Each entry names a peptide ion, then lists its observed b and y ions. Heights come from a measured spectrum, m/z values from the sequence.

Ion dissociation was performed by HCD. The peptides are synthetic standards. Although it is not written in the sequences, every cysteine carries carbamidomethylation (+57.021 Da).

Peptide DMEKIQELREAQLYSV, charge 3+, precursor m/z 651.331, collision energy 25
(118.09, 17%) y1 | (205.12, 70%) y2 | (247.07, 3%) b2 | (368.18, 9%) y3 | (376.12, 3%) b3
(572.29, 2%) b9(2+) | (617.30, 3%) b5 | (636.82, 1%) b10(2+) | (672.33, 7%) b11(2+) | (736.36, 60%) b12(2+)
(745.35, 2%) b6 | (792.91, 100%) b13(2+) | (809.40, 2%) y7 | (874.44, 45%) b14(2+) | (917.95, 19%) b15(2+)
(1143.58, 1%) b9

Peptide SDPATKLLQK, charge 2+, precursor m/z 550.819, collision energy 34
(147.11, 27%) y1 | (203.07, 9%) b2 | (275.17, 4%) y2 | (300.12, 2%) b3 | (365.74, 2%) y6(2+)
(371.16, 1%) b4 | (388.26, 7%) y3 | (401.26, 3%) y7(2+) | (449.79, 100%) y8(2+) | (501.34, 8%) y4
(507.30, 4%) y9(2+) | (600.30, 8%) b6 | (629.43, 6%) y5 | (713.38, 7%) b7 | (730.48, 21%) y6
(801.52, 20%) y7 | (826.47, 4%) b8 | (898.57, 22%) y8 | (954.53, 3%) b9

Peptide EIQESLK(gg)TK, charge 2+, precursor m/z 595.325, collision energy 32
(147.11, 8%) y1 | (243.13, 15%) b2 | (248.16, 34%) y2 | (345.71, 2%) y5(2+) | (371.19, 14%) b3
(474.26, 6%) y7(2+) | (490.30, 54%) y3 | (500.24, 3%) b4 | (530.80, 3%) y8(2+) | (603.38, 32%) y4
(690.41, 78%) y5 | (819.46, 100%) y6 | (947.52, 61%) y7

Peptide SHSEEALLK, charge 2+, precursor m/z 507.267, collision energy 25
(147.11, 22%) y1 | (225.10, 79%) b2 | (260.20, 12%) y2 | (312.13, 6%) b3 | (373.28, 2%) y3
(444.32, 5%) y4 | (463.75, 31%) y8(2+) | (570.22, 3%) b5 | (573.36, 4%) y5 | (641.25, 9%) b6
(702.40, 10%) y6 | (754.34, 22%) b7 | (789.44, 100%) y7 | (867.42, 12%) b8

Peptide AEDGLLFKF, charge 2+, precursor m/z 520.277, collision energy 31
(166.09, 22%) y1 | (201.09, 100%) b2 | (294.18, 85%) y2 | (316.11, 12%) b3 | (373.14, 6%) b4
(441.25, 56%) y3 | (486.22, 9%) b5 | (554.33, 34%) y4 | (667.42, 7%) y5 | (724.44, 36%) y6
(839.47, 88%) y7 | (968.51, 12%) y8

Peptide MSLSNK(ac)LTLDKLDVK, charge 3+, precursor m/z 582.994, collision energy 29
(147.11, 16%) y1 | (219.08, 22%) b2 | (246.18, 47%) y2 | (332.16, 4%) b3 | (352.18, 2%) b6(2+)
(361.21, 7%) y3 | (474.29, 2%) y4 | (522.82, 1%) y9(2+) | (602.39, 8%) y5 | (607.87, 9%) y10(2+)
(664.89, 20%) y11(2+) | (703.34, 2%) b6 | (708.41, 72%) y12(2+) | (717.41, 10%) y6 | (764.95, 62%) y13(2+)
(808.47, 100%) y14(2+) | (816.43, 6%) b7 | (830.50, 8%) y7 | (931.55, 24%) y8 | (1044.63, 18%) y9
(1214.74, 2%) y10 | (1415.81, 2%) y12

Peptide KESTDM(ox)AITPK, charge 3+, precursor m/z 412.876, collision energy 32
(147.11, 26%) y1 | (229.65, 1%) y4(2+) | (244.17, 100%) y2 | (258.14, 6%) b2 | (281.13, 2%) b5(2+)
(338.69, 1%) y6(2+) | (345.21, 52%) y3 | (354.65, 6%) b6(2+) | (446.22, 6%) b4 | (458.30, 14%) y4
(529.33, 25%) y5 | (561.25, 56%) b5 | (676.37, 2%) y6 | (708.29, 10%) b6 | (779.32, 7%) b7

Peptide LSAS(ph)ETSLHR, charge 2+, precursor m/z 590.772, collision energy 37
(175.12, 64%) y1 | (201.12, 29%) b2 | (307.17, 7%) y5(2+) | (312.18, 40%) y2 | (425.26, 23%) y3
(512.29, 66%) y4 | (534.23, 4%) y9(2+) | (613.34, 100%) y5 | (742.38, 46%) y6 | (909.38, 6%) y7
(1067.45, 5%) y9

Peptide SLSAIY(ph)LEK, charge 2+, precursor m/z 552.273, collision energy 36
(147.11, 18%) y1 | (201.12, 58%) b2 | (276.16, 15%) y2 | (288.16, 10%) b3 | (359.19, 2%) b4
(373.18, 8%) y5(2+) | (389.24, 33%) y3 | (408.70, 2%) y6(2+) | (632.27, 69%) y4 | (745.35, 50%) y5
(816.39, 31%) y6 | (903.42, 100%) y7

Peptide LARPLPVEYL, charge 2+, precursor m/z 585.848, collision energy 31
(132.10, 10%) y1 | (295.17, 23%) y2 | (324.71, 11%) b6(2+) | (341.23, 5%) b3 | (374.25, 2%) b7(2+)
(438.28, 1%) b4 | (438.77, 3%) b8(2+) | (551.37, 21%) b5 | (620.33, 2%) y5 | (747.49, 25%) b7
(876.53, 100%) b8 | (986.57, 1%) y8 | (1039.59, 8%) b9

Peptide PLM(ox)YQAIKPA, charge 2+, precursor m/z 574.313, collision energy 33
(187.11, 100%) y2 | (211.14, 12%) b2 | (315.20, 17%) y3 | (358.18, 22%) b3 | (428.29, 1%) y4
(499.32, 3%) y5 | (521.24, 6%) b4 | (529.79, 3%) b9(2+) | (627.38, 5%) y6 | (649.30, 10%) b5
(720.34, 27%) b6 | (790.45, 4%) y7 | (833.42, 11%) b7 | (937.48, 5%) y8 | (961.52, 3%) b8
(1050.57, 3%) y9

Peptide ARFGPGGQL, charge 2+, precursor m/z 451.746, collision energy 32
(132.10, 44%) y1 | (216.62, 1%) b4(2+) | (228.15, 30%) b2 | (260.16, 3%) y2 | (265.15, 7%) b5(2+)
(293.66, 10%) b6(2+) | (322.17, 30%) b7(2+) | (375.21, 7%) b3 | (386.20, 4%) b8(2+) | (432.24, 65%) b4
(471.26, 8%) y5 | (528.28, 2%) y6 | (529.29, 6%) b5 | (586.31, 86%) b6 | (643.33, 100%) b7
(675.35, 2%) y7 | (771.39, 66%) b8 | (831.45, 1%) y8